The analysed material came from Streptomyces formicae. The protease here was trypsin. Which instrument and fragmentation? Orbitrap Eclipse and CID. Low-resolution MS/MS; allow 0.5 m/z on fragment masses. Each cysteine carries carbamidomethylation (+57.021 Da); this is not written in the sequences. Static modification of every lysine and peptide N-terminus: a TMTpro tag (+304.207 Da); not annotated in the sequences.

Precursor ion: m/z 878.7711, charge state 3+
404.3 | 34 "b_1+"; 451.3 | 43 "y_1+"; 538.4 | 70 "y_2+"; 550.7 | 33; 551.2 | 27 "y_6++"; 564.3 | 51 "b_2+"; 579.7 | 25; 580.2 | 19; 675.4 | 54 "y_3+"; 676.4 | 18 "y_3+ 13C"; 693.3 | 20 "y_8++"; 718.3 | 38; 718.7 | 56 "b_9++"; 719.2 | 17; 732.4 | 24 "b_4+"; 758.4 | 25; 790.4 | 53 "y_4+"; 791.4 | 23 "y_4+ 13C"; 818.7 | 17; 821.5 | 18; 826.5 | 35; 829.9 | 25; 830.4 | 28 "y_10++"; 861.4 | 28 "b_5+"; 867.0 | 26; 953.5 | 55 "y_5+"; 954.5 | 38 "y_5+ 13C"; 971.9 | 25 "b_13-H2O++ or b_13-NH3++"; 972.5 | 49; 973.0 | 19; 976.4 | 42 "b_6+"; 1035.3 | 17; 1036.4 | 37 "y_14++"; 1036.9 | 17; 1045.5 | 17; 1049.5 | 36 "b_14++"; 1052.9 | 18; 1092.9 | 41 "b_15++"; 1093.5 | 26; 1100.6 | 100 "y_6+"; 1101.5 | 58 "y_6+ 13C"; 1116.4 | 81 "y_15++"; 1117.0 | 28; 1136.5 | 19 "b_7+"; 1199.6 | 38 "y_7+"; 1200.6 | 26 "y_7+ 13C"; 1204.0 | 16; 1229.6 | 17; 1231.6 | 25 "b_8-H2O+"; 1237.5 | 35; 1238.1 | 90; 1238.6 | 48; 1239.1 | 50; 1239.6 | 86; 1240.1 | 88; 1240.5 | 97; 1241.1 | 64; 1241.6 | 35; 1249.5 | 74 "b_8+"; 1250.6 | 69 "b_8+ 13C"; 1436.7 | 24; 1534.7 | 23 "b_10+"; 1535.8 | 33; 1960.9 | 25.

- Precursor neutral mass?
  Using (m/z − 1.00728) × 3, the mass is 2633.291 Da.

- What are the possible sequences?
  VCPAEDCLWVFYDHSK
Confidence in the match: confident, 99%

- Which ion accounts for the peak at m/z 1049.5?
  m/z 1049.5, ion b_14++, the first 14 residues (VCPAEDCLWVFYDH), charge 2+.